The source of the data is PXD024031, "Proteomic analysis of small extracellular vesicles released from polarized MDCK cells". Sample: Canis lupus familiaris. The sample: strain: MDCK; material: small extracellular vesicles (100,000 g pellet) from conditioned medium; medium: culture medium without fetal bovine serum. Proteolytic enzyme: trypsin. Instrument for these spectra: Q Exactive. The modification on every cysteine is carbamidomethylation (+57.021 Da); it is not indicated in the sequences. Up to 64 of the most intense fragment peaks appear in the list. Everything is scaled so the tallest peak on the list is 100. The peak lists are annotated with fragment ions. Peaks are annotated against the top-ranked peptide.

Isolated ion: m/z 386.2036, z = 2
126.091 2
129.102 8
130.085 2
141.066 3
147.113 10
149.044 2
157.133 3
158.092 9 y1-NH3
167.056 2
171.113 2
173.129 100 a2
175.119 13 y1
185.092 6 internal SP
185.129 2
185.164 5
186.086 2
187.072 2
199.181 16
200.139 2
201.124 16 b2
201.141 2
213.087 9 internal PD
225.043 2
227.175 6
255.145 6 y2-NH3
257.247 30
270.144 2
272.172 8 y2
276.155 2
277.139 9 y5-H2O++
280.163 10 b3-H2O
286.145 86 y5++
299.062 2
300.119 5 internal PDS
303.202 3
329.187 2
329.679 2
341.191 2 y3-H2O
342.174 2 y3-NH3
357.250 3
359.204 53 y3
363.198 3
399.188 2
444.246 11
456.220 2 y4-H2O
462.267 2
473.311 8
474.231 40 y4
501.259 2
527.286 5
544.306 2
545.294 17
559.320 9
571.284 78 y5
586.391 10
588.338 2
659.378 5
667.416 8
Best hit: SLPDSPR
Match confidence: probable
Modified residues: none
Formula: C32H54N10O12
Mass error: +0.5 ppm
Bonds covered: 5 of 6
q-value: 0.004
Observed mass: 770.393 Da